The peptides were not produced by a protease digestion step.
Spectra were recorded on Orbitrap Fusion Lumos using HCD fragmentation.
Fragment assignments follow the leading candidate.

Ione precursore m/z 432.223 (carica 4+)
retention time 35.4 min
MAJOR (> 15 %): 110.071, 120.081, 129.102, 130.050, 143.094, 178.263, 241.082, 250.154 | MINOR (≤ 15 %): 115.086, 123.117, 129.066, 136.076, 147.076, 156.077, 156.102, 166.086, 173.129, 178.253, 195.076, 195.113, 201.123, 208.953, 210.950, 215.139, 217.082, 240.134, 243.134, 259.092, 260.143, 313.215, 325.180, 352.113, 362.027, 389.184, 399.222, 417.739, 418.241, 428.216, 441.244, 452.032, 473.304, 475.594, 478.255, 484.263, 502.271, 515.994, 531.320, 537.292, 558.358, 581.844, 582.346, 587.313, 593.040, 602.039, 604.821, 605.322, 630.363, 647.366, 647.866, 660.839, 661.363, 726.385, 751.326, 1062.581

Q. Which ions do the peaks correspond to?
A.
- y1+ +Q, 147.076
- b2+ +MK, 260.143
- b3+ +E, 389.184
- b4+ +L, 502.271
- b5+ +K, 630.363
- b10++, 604.821
- b11++ +L, 661.363
- b11+++, 441.244
- b12+++ +E, 484.263
- y1-H2O+, 129.066
- y1-NH3+, 130.050
- y2-NH3+, 259.092
- y11-NH3++, 660.839
- imm. Y, 136.076
- b10++ isotope, 605.322

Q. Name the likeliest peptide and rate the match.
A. MKELKAYKSELEEQ
Estimated confidence: 99%